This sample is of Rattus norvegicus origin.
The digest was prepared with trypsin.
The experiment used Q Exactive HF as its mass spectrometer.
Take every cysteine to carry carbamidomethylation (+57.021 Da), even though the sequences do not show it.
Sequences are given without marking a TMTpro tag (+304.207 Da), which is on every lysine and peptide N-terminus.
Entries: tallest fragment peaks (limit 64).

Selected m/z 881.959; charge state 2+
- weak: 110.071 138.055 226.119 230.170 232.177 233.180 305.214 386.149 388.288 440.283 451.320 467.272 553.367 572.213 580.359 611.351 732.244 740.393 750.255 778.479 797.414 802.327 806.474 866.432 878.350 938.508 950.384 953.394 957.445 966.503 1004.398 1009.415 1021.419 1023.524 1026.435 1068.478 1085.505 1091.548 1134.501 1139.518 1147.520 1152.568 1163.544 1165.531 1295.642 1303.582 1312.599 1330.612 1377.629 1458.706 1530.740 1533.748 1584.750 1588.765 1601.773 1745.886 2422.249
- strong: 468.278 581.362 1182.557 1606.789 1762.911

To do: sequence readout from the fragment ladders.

From precursor m/z 881.959 and charge 2+, the neutral mass comes to 1761.903 Da.

y series, read from the C-terminus, starting from water plus a proton (19.018):
y1 451.320: +432.302 = K(+304.21)
y2 611.351: +160.031 = C(+57.02)
y3 740.393: +129.042 = E
y4 797.414: +57.021 = G
y5 957.445: +160.031 = C(+57.02)
y6 1085.505: +128.060 = Q
y7 1182.557: +97.052 = P
y8 1295.642: +113.085 = L/I
From the final y ion to the full peptide (MH+): 467.27 = Y with the terminal +304.21

Reading from the N-terminal end, the b series starts at a proton (1.007):
b1 468.278: +467.271 = Y with the terminal +304.21
b2 581.362: +113.084 = L/I
b4 806.474: +225.112 = a gap (could be P + Q, in either order)
b5 966.503: +160.029 = C(+57.02)
b6 1023.524: +57.021 = G
b7 1152.568: +129.044 = E
b8 1312.599: +160.031 = C(+57.02)
From the end of the b ladder to the whole peptide (MH+, less water): 432.30 = K(+304.21)

Assigned peptide YIPQCGECK, theoretical mass 1761.904 Da. Telling L from I takes more than these masses.

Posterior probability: 99%
Fragment matches: [(451.320, "y1"), (611.351, "y2"), (740.393, "y3"), (797.414, "y4"), (957.445, "y5"), (1085.505, "y6"), (1182.557, "y7"), (1295.642, "y8"), (468.278, "b1"), (581.362, "b2"), (806.474, "b4"), (966.503, "b5"), (1023.524, "b6"), (1152.568, "b7"), (1312.599, "b8"), (1068.478, "y6-NH3"), (1165.531, "y7-NH3"), (440.283, "a1"), (553.367, "a2"), (778.479, "a4"), (938.508, "a5"), (1762.911, "p"), (226.119, "PQ internal"), (386.149, "PQC internal"), (572.213, "PQCGE internal"), (732.244, "PQCGEC internal"), (305.214, "cleaved tag")]